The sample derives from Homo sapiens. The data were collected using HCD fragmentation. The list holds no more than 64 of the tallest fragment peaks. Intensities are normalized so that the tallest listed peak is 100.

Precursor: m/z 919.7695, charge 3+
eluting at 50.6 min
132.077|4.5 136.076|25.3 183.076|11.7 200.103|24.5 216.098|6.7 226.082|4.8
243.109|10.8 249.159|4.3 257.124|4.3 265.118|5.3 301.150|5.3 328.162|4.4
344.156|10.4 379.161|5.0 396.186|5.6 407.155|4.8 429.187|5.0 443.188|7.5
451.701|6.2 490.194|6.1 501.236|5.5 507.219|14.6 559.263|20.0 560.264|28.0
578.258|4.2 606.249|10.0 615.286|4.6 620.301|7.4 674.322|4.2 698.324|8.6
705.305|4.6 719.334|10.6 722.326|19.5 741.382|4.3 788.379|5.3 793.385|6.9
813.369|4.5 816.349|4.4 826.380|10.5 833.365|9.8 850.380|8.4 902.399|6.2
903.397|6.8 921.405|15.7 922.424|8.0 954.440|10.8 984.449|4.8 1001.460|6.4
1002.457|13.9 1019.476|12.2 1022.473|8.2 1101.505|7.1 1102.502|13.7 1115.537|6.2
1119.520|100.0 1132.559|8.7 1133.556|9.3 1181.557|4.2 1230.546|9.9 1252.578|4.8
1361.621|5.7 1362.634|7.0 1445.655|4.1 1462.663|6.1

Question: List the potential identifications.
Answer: AQQDYLNSVIYTNQPTAQYHQQF, 99%

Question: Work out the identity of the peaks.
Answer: 559.263 y(4); 722.326 y(5); 850.380 y(6); 1022.473 y(8); 1119.520 y(9); 560.264 y(9) 2+; 1361.621 y(11); 1462.663 y(12); 813.369 y(13) 2+; 200.103 b(2); 328.162 b(3); 443.188 b(4); 606.249 b(5); 719.334 b(6); 833.365 b(7); 1019.476 b(9); 1132.559 b(10); 705.305 y(5)-NH3; 1101.505 y(9)-H2O; 1102.502 y(9)-NH3; 1230.546 y(10)-NH3; 615.286 y(10)-H2O 2+; 1445.655 y(12)-NH3; 954.440 y(16)-NH3 2+; 183.076 b(2)-NH3; 816.349 b(7)-NH3; 902.399 b(8)-H2O; 1001.460 b(9)-H2O; 1002.457 b(9)-NH3; 1115.537 b(10)-NH3; 578.258 a(5); 216.098 TN internal; 243.109 NQ internal; 257.124 QQ internal; 265.118 YT internal; 301.150 NSV internal; 344.156 TNQ internal; 379.161 YTN internal; 407.155 QDY internal; 429.187 QYH internal; 507.219 YTNQ internal; 698.324 PTAQYH internal; 136.076 imm Y; 903.397 b(8)-H2O iso1; 1133.556 b(10) iso1; 1362.634 y(11) iso1